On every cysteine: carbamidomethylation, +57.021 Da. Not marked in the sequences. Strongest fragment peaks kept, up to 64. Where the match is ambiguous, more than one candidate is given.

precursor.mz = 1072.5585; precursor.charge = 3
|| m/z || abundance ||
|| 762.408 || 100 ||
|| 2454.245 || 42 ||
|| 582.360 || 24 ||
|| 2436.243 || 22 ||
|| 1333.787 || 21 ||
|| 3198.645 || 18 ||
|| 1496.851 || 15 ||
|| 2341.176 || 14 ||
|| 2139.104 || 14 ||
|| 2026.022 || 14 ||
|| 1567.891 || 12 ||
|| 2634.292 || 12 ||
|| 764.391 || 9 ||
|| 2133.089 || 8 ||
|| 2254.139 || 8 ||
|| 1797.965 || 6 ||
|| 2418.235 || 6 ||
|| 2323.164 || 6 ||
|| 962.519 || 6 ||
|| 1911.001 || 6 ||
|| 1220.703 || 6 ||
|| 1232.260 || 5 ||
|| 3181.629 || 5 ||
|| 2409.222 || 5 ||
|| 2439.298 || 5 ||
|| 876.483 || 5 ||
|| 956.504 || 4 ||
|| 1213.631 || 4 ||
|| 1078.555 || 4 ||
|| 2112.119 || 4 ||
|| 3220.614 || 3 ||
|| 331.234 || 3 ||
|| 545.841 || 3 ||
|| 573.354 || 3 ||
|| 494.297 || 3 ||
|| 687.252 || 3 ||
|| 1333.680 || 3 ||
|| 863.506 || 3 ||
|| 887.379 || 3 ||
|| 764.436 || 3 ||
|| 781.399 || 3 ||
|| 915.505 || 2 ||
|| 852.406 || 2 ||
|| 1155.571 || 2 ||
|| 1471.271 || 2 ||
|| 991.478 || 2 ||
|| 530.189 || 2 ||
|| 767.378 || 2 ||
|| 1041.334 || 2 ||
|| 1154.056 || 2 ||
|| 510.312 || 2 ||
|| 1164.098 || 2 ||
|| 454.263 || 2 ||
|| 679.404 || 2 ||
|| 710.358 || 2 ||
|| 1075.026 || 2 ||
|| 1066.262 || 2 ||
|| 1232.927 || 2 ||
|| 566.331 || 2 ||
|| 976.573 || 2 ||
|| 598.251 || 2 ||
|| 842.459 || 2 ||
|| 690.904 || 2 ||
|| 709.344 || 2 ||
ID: KLPSGVPPSLLMLYADNNDIDSIPNGYLAK
Est. probability: 99%
Close rivals: none in contention
Modifications: none
Calculated monoisotopic mass: 3214.6584 Da
Precursor error: -1.5 ppm
Share of listed intensity explained: 69%
Residues whose order the peaks leave open: K1-V6, P8-S9, L11-M12, P24-G26, L28-K30
Ion assignments: [(331.234, "y3"), (494.297, "y4"), (582.360, "b6"), (679.404, "b7"), (710.358, "y13²⁺"), (762.408, "y7"), (767.378, "y14²⁺"), (863.506, "b9"), (962.519, "y9"), (976.573, "b10"), (1220.703, "b12"), (1333.787, "b13"), (1496.851, "b14"), (1567.891, "b15"), (1911.001, "b18"), (2026.022, "b19"), (2139.104, "b20"), (2254.139, "b21"), (2323.164, "b22-H2O"), (2341.176, "b22"), (2436.243, "b23-H2O"), (2454.245, "b23"), (2634.292, "y24")]

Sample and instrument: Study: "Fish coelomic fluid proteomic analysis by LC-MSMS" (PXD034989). Peptides were produced with trypsin as the protease. Instrument = timsTOF Pro.